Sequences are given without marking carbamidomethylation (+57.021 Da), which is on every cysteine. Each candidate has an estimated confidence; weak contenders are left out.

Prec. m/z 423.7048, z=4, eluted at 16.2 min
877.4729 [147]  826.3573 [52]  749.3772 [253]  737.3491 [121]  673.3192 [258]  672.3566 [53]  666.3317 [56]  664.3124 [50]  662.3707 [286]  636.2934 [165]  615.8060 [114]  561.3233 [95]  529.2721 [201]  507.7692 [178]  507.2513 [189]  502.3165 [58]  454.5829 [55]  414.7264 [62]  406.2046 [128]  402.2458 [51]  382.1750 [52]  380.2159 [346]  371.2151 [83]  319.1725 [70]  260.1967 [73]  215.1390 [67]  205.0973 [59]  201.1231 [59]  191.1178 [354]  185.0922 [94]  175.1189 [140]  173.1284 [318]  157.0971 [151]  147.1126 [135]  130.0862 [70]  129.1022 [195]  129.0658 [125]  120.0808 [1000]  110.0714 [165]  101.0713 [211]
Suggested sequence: AFGADSEHKLETSSGR
Estimated probability: 0.99
Alternative assignments: -
Calculated monoisotopic mass: 1690.7911 Da
Precursor error: -0.6 ppm
Matched intensity: 59%
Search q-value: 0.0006
Species: Homo sapiens
Measured neutral mass: 1690.790 Da
Order taken from the database: A1-F2, G3-A4, S6-E7, S14-G15
Peaks accounted for: 101.0713 -> int. GA-CO, 110.0714 -> immonium H, 120.0808 -> immonium F, 129.0658 -> int. GA, 175.1189 -> y1, 191.1178 -> a2, 205.0973 -> int. FG, 319.1725 -> y3, 406.2046 -> y4, 507.2513 -> y5, 507.7692 -> y9 2+, 615.8060 -> y11 2+, 636.2934 -> y6, 664.3124 -> y12-H2O 2+, 673.3192 -> y12 2+, 737.3491 -> y14 2+, 749.3772 -> y7, 877.4729 -> y8

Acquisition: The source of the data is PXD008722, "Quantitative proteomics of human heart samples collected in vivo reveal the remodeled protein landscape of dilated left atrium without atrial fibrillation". Sample from Homo sapiens. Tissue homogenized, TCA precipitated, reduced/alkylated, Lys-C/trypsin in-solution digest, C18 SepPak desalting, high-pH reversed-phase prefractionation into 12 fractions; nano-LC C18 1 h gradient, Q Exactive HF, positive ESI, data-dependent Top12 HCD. Sample conditions: material: right atrium biopsy; clinical group: mitral valve regurgitation; fraction: 7. Proteolysis was carried out with trypsin. Fragmentation method: HCD.